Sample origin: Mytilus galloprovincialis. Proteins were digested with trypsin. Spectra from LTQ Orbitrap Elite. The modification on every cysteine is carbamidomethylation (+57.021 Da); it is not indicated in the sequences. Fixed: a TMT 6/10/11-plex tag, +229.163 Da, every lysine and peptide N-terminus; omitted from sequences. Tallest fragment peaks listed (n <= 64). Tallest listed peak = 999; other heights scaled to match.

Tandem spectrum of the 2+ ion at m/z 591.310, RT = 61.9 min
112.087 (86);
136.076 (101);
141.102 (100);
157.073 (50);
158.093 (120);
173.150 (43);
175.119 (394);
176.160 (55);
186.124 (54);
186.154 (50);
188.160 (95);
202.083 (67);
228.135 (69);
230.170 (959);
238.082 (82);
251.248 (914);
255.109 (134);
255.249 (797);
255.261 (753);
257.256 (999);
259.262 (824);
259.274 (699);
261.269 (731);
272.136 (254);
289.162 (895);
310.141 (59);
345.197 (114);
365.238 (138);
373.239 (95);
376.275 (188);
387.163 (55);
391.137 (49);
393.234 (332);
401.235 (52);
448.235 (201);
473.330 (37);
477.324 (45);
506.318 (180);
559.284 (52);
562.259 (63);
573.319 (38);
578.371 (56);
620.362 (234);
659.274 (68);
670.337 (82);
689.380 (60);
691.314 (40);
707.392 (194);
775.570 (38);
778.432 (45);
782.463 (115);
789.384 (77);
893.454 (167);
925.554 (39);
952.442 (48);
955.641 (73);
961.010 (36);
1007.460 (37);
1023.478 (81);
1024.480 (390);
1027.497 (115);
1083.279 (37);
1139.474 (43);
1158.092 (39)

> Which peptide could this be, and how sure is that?
YLNSAN[Deamidated]NR (0.99)

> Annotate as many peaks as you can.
{"y1 +R": 175.119, "y2 +N": 289.162, "y5 +SAN[Deamidated]": 562.259, "y7 +LN": 789.384, "b1 +Y": 393.234, "b2 +L": 506.318, "b3 +N": 620.362, "b4 +S": 707.392, "b5 +A": 778.432, "b6 +N[Deamidated]": 893.454, "y1-NH3": 158.093, "y2-NH3": 272.136, "y3-NH3": 387.163, "y6-NH3": 659.274, "b4-H2O": 689.380, "a1": 365.238, "Imm-R-NH3": 112.087, "Imm-Y": 136.076, "whole tag": 230.170}

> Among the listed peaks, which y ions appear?
y1, y2, y5 and y7.